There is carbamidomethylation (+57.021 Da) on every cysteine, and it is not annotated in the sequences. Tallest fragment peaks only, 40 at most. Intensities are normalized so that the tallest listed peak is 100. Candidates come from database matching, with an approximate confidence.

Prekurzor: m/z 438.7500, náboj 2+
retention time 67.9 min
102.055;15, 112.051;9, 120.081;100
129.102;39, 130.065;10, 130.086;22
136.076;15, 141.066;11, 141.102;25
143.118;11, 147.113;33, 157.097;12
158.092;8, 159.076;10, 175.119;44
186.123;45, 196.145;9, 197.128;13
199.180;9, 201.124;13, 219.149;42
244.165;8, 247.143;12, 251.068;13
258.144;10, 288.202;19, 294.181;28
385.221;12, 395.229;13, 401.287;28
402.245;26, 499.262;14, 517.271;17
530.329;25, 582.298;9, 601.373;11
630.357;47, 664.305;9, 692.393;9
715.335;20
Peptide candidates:
1) FVLDGVAR (highly likely, 95%)
Modifications: none
Formula: C40H65N11O11
Matched intensity: 39%
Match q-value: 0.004
Observed mass: 875.485 Da
Ions assigned:
* 120.081 = immonium F
* 158.092 = y1-NH3
* 175.119 = y1
* 219.149 = a2
* 247.143 = b2
* 385.221 = y4-NH3
* 402.245 = y4
* 499.262 = y5-H2O
* 517.271 = y5
* 630.357 = y6

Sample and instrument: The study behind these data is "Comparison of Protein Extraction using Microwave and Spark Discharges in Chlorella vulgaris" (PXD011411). Species sampled: Chlorella vulgaris. Conditions of this sample: material: whole cells; treatment: spark discharge; extract: pellet; time: directly processed. Proteins were digested with trypsin. MS/MS on Q Exactive, fragmentation by HCD.